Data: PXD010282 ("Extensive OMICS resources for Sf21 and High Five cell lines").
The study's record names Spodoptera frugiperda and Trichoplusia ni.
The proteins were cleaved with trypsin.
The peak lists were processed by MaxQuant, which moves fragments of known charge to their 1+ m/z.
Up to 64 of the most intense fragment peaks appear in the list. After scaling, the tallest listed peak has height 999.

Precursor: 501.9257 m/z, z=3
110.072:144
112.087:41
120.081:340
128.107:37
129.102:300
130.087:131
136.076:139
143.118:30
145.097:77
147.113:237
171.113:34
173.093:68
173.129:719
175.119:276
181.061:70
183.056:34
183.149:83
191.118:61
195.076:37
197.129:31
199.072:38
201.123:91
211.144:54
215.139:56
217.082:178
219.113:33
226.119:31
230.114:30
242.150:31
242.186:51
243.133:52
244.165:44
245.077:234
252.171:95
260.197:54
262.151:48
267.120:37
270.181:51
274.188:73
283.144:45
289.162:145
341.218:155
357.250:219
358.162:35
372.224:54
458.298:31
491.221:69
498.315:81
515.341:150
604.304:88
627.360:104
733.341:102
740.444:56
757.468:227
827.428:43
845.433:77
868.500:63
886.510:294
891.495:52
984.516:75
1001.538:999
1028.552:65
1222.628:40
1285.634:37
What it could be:
* SLQM(ox)HSAQFTPLK (99%)
Mods: oxidation on M4
Molecular formula: C66H106N18O20S
Calculated monoisotopic mass: 1502.7551 Da
Precursor mass error: +0.1 ppm
Bond coverage: 7 of 12
Source protein: Nuclear pore complex protein (LOC126912940, A0A9R0F781)
Labelled peaks: 110.072 = imm(H), 120.081 = imm(F), 129.102 = y1-H2O, 130.087 = y1-NH3, 147.113 = y1, 173.129 = a2, 201.123 = b2, 242.186 = y2-H2O, 260.197 = y2, 357.250 = y3, 458.298 = y4, 891.495 = y8, 1028.552 = y9, 1285.634 = y11-H2O